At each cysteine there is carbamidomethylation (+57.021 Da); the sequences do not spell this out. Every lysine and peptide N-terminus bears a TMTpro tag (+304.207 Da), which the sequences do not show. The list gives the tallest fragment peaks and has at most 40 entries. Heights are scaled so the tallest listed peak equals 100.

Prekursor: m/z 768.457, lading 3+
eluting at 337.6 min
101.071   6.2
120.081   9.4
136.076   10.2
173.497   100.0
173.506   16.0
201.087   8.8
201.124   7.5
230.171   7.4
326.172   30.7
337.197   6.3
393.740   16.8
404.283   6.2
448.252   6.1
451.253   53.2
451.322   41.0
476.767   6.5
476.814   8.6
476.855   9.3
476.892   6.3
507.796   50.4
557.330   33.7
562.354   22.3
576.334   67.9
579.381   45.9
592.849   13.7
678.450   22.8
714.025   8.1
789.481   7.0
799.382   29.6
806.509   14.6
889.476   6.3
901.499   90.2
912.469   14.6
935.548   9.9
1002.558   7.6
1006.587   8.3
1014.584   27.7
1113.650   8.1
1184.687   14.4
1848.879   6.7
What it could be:
1) VGDPLDLVALAEQVQK	very high, 99%
Mods: only the fixed ones
Chemical formula: C91[13C]14H177N21[15N]4O31
Explained intensity: 50%
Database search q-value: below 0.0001
Fragment ions: {"b6": 901.499, "b3": 576.334, "y2": 579.381, "y1": 451.322, "internal DPL": 326.172, "b7": 1014.584, "y3": 678.450, "y2-NH3": 562.354, "y4": 806.509, "b9": 1184.687, "y5": 935.548, "internal AE": 201.087, "y6": 1006.587, "b8": 1113.650, "y4-NH3": 789.481, "b1": 404.283, "immonium Q": 101.071}
Another precursor seems to contribute: SYEDLVTSTLQEALATTR, charge 3, m/z 768.08; its peaks: y4 448.252, b4 799.382, y8 889.476, b5 912.469, y9 1002.558

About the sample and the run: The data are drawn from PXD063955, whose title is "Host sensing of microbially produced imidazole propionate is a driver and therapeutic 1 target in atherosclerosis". Organism of origin: Mus musculus. The sample was digested using trypsin. MS instrument: Orbitrap Fusion | fragmentation: HCD.